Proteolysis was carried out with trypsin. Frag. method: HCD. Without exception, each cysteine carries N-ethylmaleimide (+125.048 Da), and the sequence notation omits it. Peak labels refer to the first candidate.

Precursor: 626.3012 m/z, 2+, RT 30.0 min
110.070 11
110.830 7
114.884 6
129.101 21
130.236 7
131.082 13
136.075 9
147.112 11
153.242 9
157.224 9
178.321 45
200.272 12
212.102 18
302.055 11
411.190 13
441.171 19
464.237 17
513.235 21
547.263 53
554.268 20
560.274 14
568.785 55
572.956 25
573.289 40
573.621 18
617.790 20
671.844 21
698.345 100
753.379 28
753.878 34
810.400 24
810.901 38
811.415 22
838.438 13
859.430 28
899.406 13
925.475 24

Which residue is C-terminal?
K = lysine.

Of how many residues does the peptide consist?
Peptide length = 11 residues.

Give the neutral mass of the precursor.
It is 1250.588 Da, since (m/z − 1.00728) × 2 gives that value.

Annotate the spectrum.
147.11 y(1) | 464.24 y(4) | 698.35 y(6) | 811.42 y(7) | 925.48 y(8) | 568.79 y(10)^2+ | 441.17 b(4) | 129.10 y(1)-H2O | 560.27 y(10)-NH3^2+ | 617.79 precursor-NH3^2+ | 110.07 immonium H

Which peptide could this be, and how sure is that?
DPNNLPHTSEK
Certainty: 99%

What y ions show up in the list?
y1, y4, y6, y7, y8 and y10.

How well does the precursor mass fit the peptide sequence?
The theoretical value, m/z 626.3018, yields a relative error of -1.0 ppm.